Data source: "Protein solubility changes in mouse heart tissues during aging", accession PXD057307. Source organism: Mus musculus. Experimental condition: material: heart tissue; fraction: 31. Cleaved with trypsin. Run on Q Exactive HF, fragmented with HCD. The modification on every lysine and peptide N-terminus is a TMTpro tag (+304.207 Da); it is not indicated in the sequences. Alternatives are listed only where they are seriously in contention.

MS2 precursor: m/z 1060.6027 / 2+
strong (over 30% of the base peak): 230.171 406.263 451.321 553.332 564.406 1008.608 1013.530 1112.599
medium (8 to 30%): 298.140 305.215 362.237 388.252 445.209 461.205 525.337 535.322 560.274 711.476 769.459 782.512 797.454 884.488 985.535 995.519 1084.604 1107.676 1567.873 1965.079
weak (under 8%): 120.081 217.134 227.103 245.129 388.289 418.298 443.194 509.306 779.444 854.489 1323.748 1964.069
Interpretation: TFPFSEVPEAFLK
ID confidence: confident, 99%
Next best: none close
Molecular formula: C90[13C]14H156N16[15N]4O26
Calculated monoisotopic mass: 2119.1851 Da
Mass error: +2.7 ppm
Precursor neutral mass: 2119.191 Da
Order taken from the database: P3-F4, P8-E9
Assignments: y1+ 451.321; y2+ 564.406; y3+ 711.476; y4+ 782.512; y6+ 1008.608; y7+ 1107.676; y9+ 1323.748; y11+ 1567.873; b1+ 406.263; b2+ 553.332; b4+ 797.454; b5+ 884.488; b6+ 1013.530; b7+ 1112.599; b2-H2O+ 535.322; b4-H2O+ 779.444; b6-H2O+ 995.519; a2+ 525.337; a4+ 769.459; a6+ 985.535; a7+ 1084.604; FP-CO internal 217.134; PE internal 227.103; FP internal 245.129; PEA internal 298.140; PEAF internal 445.209; PFSE internal 461.205; PFSEV internal 560.274; imm(F) 120.081; intact tag 305.215